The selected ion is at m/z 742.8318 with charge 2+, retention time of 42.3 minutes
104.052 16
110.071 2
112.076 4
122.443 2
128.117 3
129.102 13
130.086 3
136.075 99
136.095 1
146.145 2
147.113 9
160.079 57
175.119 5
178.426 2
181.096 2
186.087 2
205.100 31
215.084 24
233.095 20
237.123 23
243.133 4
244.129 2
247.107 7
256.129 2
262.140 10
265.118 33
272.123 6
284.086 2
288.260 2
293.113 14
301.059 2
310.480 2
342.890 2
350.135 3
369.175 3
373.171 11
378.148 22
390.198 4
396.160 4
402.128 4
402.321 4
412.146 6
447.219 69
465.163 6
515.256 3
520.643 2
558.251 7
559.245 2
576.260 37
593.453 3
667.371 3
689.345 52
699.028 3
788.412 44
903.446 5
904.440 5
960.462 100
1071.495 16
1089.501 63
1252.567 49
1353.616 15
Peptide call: MTYEGDVLEGQDK [firm]
Modified residues: none | Molecular formula: C62H97N15O25S | Monoisotopic mass: 1483.6501 Da | Share of listed intensity explained: 86% | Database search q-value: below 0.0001 | Protein match: Nuclear transport factor 2 (Q15ES0) | Taxon: Schistosoma mansoni | Measured neutral mass: 1483.649 Da
Annotation: 104.052 [immonium M], 129.102 [y1-H2O], 130.086 [y1-NH3], 136.075 [immonium Y], 147.113 [y1], 186.087 [internal GQ], 205.100 [a2], 215.084 [b2-H2O], 233.095 [b2], 237.123 [internal TY-CO], 243.133 [internal LE], 244.129 [y2-H2O], 247.107 [internal TY-H2O], 262.140 [y2], 265.118 [internal TY], 272.123 [internal GDV], 293.113 [internal YE], 350.135 [internal YEG], 373.171 [y3-NH3], 378.148 [b3-H2O], 390.198 [y3], 396.160 [b3], 447.219 [y4], 465.163 [internal YEGD], 558.251 [y5-H2O], 576.260 [y5], 689.345 [y6], 788.412 [y7], 903.446 [y8], 960.462 [y9], 1071.495 [y10-H2O], 1089.501 [y10], 1252.567 [y11], 1353.616 [y12]

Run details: Sample organism: Schistosoma mansoni. Sample conditions: material: esophageal fragment of adult worm; time: adult, 45 days after mouse infection. The proteins had been digested by trypsin. Instrument of acquisition: Q Exactive HF.